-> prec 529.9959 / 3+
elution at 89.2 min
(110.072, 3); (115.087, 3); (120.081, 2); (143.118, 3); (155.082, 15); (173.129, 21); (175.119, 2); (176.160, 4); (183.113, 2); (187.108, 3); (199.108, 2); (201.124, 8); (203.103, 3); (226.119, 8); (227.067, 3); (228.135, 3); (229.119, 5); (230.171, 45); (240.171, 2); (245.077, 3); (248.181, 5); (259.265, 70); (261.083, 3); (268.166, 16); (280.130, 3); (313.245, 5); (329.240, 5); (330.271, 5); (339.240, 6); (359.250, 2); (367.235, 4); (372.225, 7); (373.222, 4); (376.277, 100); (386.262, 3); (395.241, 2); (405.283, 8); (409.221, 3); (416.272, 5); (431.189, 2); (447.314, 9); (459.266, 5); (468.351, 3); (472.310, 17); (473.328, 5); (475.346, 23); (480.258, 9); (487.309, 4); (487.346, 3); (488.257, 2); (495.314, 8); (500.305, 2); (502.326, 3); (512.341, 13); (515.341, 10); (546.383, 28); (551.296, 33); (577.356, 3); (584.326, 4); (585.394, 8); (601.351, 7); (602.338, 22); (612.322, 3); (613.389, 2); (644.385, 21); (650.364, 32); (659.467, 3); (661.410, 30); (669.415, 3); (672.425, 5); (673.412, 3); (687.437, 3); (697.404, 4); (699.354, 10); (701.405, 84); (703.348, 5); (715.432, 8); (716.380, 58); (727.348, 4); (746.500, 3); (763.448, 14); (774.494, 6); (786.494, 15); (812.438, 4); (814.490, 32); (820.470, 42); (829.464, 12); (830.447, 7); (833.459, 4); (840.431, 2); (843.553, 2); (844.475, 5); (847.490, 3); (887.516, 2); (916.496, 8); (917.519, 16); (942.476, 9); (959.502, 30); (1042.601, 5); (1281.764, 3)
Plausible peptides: {"[+229.1629]-VSVEGIIDAVK[+229.1629]": 0.99}
PTMs: a TMT 6/10/11-plex tag on the N-terminus and a TMT 6/10/11-plex tag on K11; Elemental formula: C66[13C]8H128N14[15N]2O21; Monoisotopic mass: 1586.9649 Da; Precursor error: +0.6 ppm; Intensity explained: 37%; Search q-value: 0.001; Source protein: Spore germination protein KC (gerKC, P49941); Position in protein: 300-310; Measured neutral mass: 1586.966 Da
Peak annotations: 230.171 [tag ion]; 329.240 [b1]; 359.250 [y1-NH3]; 376.277 [y1]; 416.272 [b2]; 475.346 [y2]; 487.346 [a3]; 515.341 [b3]; 546.383 [y3]; 644.385 [b4]; 661.410 [y4]; 673.412 [a5]; 701.405 [b5]; 774.494 [y5]; 786.494 [a6]; 814.490 [b6]; 1042.601 [b8]

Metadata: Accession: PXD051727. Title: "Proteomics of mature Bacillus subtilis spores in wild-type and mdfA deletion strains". Biological source: Bacillus subtilis PY79. Recorded for this sample: strain: PY79; material: mature spores; extract: high pH reversed-phase peptide fraction; fraction: 5. The protease here was trypsin. Spectra were acquired on Orbitrap Fusion.